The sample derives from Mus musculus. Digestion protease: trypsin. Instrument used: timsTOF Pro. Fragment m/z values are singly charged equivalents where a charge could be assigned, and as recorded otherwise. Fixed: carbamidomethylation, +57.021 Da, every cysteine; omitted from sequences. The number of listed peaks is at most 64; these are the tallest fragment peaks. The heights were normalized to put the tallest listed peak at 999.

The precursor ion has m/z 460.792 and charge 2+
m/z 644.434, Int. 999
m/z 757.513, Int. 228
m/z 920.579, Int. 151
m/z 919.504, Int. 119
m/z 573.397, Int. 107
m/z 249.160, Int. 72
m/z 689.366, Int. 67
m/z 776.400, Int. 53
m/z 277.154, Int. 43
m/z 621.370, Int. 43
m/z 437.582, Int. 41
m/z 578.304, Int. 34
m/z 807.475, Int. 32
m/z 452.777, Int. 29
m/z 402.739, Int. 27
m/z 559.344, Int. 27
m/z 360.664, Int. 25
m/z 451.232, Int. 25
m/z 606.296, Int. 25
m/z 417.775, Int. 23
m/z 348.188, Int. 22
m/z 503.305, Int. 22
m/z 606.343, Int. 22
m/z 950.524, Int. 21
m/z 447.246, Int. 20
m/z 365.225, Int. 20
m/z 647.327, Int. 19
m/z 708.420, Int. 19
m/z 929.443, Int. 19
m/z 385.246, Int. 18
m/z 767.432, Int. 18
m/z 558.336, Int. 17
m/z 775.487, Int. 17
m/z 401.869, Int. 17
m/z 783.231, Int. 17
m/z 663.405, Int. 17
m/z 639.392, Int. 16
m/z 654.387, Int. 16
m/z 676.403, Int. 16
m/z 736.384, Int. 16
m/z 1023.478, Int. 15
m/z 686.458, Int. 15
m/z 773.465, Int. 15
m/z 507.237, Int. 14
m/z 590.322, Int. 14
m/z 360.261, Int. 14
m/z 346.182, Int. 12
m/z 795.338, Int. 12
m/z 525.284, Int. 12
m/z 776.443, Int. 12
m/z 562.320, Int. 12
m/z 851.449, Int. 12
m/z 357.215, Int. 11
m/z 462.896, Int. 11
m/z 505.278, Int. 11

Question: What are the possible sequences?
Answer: YIAK[hydroxyisobutyryl]VLK (confidence 0.85)

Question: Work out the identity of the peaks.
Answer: 249.160 = a2, 277.154 = b2, 348.188 = b3, 385.246 = AK[hydroxyisobutyryl]V internal, 562.320 = b4, 573.397 = y4, 644.434 = y5, 757.513 = y6, 920.579 = prec

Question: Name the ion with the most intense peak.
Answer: Peak at m/z 644.434, assigned y5: the last 5 residues (AKVLK), charge 1+.

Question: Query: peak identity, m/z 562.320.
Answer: That peak, m/z 562.320, is b4: the first 4 residues (YIAK), charge 1+.